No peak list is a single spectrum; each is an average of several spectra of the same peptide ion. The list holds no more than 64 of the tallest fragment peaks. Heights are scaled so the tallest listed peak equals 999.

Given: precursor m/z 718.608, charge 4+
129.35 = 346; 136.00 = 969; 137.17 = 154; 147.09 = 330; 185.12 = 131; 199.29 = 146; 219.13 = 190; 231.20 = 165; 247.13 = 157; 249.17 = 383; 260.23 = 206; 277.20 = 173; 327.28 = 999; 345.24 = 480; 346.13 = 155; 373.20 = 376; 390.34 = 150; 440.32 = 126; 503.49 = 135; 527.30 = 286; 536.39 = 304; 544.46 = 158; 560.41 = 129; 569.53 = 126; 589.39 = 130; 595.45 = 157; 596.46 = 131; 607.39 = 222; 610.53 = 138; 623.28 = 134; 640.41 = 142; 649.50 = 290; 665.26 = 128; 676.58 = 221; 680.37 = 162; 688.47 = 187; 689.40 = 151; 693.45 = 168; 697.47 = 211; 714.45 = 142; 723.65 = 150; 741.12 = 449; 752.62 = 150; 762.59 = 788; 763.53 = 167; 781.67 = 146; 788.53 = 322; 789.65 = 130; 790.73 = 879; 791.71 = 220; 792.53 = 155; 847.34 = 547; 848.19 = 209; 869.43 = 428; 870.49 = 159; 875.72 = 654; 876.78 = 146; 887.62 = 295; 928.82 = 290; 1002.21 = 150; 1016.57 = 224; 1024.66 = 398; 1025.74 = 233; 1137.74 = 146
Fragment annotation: y1 +K = 147.09, y3 +PT = 345.24, y5 +SK = 560.41, y7 +VE = 788.53, y8 +V = 887.62, y9 +H = 1024.66, y10 +I = 1137.74, y10++ = 569.53, y12++ +DV = 676.58, y13++ +E = 741.12, y14++ +V = 790.73, y15++ +I = 847.34, y16++ +Y = 928.82, y17++ +F = 1002.21, b2 +M[+15.9949]V = 247.13, b6 = 607.39, b8 +FD = 869.43, b9 +F = 1016.57, y2-NH3 = 231.20, y3-H2O = 327.28, y14-H2O++ = 781.67, b6-H2O = 589.39, a2 = 219.13, precursor-H2O++++ = 714.45, Imm-Y = 136.00, y7 isotope = 789.65, b8 isotope = 870.49, y9 isotope = 1025.74
Sequence: M[+15.9949]VSSADFDFYIVEDVIHVVESKPTK
Reliability: 0.99
Alternative assignments: nothing close
Monoisotopic mass: 2870.4048 Da; Share of listed intensity explained: 54%

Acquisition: The sample material stems from Zea mays. The technique used to fragment the peptides was HCD. MS2 resolution: low (0.5 m/z tolerance).